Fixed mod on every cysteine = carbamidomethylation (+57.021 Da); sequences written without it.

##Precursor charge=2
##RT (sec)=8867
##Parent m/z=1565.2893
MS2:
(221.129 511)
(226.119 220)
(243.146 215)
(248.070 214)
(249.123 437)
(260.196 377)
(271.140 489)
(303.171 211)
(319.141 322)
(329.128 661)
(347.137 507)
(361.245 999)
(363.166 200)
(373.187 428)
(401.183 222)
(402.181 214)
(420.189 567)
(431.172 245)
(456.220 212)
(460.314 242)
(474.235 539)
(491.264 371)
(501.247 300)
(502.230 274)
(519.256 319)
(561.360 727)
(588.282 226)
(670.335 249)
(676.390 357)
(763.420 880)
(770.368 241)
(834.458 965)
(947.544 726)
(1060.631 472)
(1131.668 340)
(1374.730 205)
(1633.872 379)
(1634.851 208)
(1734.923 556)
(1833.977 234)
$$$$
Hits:
1) TFNGVCSVASATTVTGTTNEALLASDTVTLK (confident)
PTMs: only the fixed ones
Formula: C132H221N35O50S
Monoisotopic mass: 3128.5547 Da
Precursor error: +3.0 ppm
Matched intensity: 81%
Bond coverage: 18 of 30
Measured neutral mass: 3128.564 Da
Residues the ladder does not order: T1-F2, C6-T13, G16-T18, N19-E20, L30-K31
Matched peaks: y2 (260.196), y3 (361.245), y4 (460.314), y5 (561.360), y6 (676.390), y7 (763.420), y8 (834.458), y9 (947.544), y10 (1060.631), y11 (1131.668), y13 (1374.730), y16 (1633.872), y17 (1734.923), y18 (1833.977), b2 (249.123), b3 (363.166), b4 (420.189), b5 (519.256), b4-H2O (402.181), b5-H2O (501.247), b5-NH3 (502.230), a2 (221.129), a5 (491.264), int. CS (248.070), int. NGV (271.140), int. FNG (319.141), int. VCS-H2O (329.128), int. VCS (347.137), int. NGVC (431.172)

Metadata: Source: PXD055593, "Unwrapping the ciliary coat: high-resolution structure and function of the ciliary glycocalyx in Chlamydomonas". Sample species: Chlamydomonas reinhardtii. Sample conditions: strain: M32; genotype: wild type; material: isolated cilia. The proteins had been digested by trypsin. Acquisition details: instrument Q Exactive HF, fragmentation HCD.